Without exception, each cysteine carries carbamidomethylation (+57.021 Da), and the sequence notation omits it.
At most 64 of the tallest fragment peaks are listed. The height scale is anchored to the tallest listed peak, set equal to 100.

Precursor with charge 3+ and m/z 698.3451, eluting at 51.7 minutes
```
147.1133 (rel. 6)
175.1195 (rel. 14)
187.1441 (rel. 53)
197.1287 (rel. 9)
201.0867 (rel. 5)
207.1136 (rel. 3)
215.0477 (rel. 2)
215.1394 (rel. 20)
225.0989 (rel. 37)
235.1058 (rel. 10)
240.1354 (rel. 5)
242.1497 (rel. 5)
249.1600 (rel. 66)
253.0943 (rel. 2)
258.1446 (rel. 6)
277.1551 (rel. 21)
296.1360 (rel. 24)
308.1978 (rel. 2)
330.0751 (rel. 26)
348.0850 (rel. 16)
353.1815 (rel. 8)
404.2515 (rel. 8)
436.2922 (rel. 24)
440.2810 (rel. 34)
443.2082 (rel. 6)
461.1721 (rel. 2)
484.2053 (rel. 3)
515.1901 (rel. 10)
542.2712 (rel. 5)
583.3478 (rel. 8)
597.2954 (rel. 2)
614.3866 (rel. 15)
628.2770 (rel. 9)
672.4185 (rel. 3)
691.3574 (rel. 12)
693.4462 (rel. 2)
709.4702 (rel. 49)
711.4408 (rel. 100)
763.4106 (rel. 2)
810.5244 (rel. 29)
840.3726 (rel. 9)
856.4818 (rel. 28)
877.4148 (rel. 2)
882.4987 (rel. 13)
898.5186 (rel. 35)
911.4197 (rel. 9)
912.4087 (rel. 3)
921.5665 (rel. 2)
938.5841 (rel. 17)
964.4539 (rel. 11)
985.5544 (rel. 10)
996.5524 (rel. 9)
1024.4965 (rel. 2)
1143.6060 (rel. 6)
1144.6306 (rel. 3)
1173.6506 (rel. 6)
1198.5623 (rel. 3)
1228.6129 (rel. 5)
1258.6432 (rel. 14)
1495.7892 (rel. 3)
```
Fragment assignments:
147.11 y1+
249.16 a2+
258.14 y2-H2O+
277.16 b2+
308.20 int. PPL
404.25 y3+
436.29 int. PPLK
614.39 y5+
711.44 y6+
882.50 y8+
996.55 y9+
1143.61 y10+
1258.64 y11+
Candidate: LYAEDGSVDFNGNPPLKEK
Probability correct: 99%
Lower-ranked matches: none
Error: +1.0 ppm
Bonds covered: 9 of 18
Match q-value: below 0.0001
Organism: Arabidopsis thaliana
Measured neutral mass: 2092.013 Da

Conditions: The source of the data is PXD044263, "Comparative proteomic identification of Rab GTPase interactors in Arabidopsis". This one is from Arabidopsis thaliana. Experimental condition: strain: Col-0; material: roots; treatment: naphthyl acetic acid; dose: 5 µM; time: 3 days after treatment (17 days growth); medium: 0.3x Murashige and Skoog, 1% sucrose, liquid; extract: anti-GFP co-immunoprecipitation of crosslinked microsomes. Digestion of the proteins employed trypsin. For these measurements the instrument was Q Exactive.